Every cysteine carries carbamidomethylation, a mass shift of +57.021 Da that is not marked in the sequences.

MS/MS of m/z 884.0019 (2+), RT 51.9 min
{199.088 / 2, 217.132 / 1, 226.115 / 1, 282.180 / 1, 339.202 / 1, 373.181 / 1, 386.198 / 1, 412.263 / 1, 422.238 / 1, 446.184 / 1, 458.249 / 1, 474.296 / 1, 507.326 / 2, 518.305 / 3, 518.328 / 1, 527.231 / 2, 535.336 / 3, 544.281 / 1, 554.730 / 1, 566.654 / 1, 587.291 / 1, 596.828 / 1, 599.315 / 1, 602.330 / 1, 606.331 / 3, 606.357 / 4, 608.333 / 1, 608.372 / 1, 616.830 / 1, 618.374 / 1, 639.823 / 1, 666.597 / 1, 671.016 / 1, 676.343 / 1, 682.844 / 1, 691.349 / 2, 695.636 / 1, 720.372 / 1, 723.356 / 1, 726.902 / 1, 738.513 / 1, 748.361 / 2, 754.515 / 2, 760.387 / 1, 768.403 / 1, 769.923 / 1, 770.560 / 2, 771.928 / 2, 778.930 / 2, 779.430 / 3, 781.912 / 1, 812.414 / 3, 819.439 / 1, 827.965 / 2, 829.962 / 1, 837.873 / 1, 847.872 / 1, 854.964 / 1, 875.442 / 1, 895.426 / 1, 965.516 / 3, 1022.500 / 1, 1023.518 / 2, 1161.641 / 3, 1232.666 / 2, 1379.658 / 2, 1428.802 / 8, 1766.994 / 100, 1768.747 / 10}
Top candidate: LPQPVAPVANYVPFVR
P(correct): 65%
Other contenders: nothing close
Assignments: 339.202 is b3, 518.305 is y4, 606.357 is b6, 608.333 is y11-NH3(2+), 778.930 is y14(2+), 779.430 is y14(2+) iso1, 965.516 is y8, 1161.641 is y10, 1232.666 is y11, 1428.802 is y13, 1766.994 is parent

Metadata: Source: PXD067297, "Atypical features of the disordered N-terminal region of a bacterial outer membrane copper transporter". Sample from Caulobacter vibrioides NA1000. Experimental condition: strain: NA1000; medium: PYE. The peptides result from digestion with trypsin. Acquisition instrument: timsTOF Pro.